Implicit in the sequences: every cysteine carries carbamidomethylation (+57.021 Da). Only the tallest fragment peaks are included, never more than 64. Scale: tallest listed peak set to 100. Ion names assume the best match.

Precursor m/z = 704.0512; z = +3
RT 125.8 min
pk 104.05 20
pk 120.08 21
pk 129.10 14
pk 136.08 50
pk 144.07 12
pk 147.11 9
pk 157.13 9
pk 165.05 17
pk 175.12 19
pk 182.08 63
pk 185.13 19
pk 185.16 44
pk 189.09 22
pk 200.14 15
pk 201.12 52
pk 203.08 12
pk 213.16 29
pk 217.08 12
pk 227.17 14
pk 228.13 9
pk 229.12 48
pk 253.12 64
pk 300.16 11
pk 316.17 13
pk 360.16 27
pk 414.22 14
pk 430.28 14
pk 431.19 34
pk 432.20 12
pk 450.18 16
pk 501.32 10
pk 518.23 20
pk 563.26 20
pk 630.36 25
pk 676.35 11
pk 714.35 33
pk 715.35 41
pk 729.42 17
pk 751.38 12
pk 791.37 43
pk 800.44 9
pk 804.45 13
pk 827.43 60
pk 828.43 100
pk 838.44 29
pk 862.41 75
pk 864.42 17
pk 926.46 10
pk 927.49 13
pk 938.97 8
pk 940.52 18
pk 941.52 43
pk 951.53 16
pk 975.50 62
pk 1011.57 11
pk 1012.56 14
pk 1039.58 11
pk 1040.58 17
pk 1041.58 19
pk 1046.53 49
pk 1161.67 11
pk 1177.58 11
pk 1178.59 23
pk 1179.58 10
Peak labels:
mz,ion
175.12,y1 +R
430.28,y4 +IAA
501.32,y5 +A
630.36,y6 +E
729.42,y7 +V
975.50,y9 +DM
1046.53,y10 +A
185.13,b2 +LA
838.44,b9
951.53,b10 +L
157.13,a2
104.05,imm M
First choice: LAGKPDAANLLADMVEAIAAR - very high
PTMs: none; Formula: C91H156N26O29S; Theoretical neutral mass: 2109.1252 Da; Order taken from the database: L1-A2, G3-N9, D13-M14, I18-A20
Probably co-isolated: DIMALADILCDR (2+, m/z 703.34): b2 229.12, b3 360.16, y3 450.18, y4 563.26, y5 676.35, y6 791.37, y7 862.41

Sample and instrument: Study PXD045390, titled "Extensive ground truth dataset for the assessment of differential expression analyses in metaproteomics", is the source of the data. Protein cleavage by trypsin. The spectra come from Orbitrap Exploris 480, and fragmentation was by HCD.